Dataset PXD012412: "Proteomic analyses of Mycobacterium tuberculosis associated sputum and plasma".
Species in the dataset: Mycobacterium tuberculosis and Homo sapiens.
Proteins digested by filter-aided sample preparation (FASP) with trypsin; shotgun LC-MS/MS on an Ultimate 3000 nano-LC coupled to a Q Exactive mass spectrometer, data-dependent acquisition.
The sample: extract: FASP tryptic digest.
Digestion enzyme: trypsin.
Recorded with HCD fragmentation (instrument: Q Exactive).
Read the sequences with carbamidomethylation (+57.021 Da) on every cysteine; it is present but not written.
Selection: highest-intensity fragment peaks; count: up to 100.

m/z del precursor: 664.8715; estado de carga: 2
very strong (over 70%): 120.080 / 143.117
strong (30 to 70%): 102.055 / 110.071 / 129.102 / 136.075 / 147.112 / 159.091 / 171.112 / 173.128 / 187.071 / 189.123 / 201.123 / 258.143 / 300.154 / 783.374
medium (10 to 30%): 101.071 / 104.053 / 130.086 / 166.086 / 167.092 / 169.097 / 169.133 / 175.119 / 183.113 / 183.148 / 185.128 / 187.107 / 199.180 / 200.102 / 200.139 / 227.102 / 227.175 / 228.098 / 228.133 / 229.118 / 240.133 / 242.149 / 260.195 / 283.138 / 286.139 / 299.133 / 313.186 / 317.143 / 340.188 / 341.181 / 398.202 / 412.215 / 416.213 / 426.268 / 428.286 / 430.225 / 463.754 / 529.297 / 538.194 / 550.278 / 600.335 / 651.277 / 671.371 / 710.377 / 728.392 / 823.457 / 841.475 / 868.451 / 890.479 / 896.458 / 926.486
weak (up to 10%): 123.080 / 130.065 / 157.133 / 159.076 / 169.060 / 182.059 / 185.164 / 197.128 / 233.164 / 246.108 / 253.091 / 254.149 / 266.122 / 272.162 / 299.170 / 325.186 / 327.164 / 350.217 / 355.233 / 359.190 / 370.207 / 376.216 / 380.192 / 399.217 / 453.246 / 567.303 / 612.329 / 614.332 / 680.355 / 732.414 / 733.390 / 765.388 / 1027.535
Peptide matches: {"AVSSAIAQLLGEVA": "99%"}
Modified residues: none | Molecular formula: C58H101N15O20 | Matched intensity: 32% | Backbone bonds with an ion: 8 of 13 | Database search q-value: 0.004 | Protein match: Talin-1 (TLN1, Q9Y490) | Observed mass: 1327.728 Da
Annotated peaks: a2 143.117; b2 171.112; y2 189.123; y3-H2O 300.154; E immonium 102.055; b3 258.143; internal IAQ 313.186; b9 841.475; internal GEV 286.139; b5-H2O 398.202; Q immonium 101.071; b5 416.213; b8 728.392; b3-H2O 240.133; b6 529.297; b7 600.335; internal SSA-H2O 228.098; internal IAQL 426.268; b8-H2O 710.377; b9-H2O 823.457; b4-H2O 327.164; internal SSAI 359.190; internal SSA 246.108; internal SAI 272.162; internal SAI-H2O 254.149; internal QLL 355.233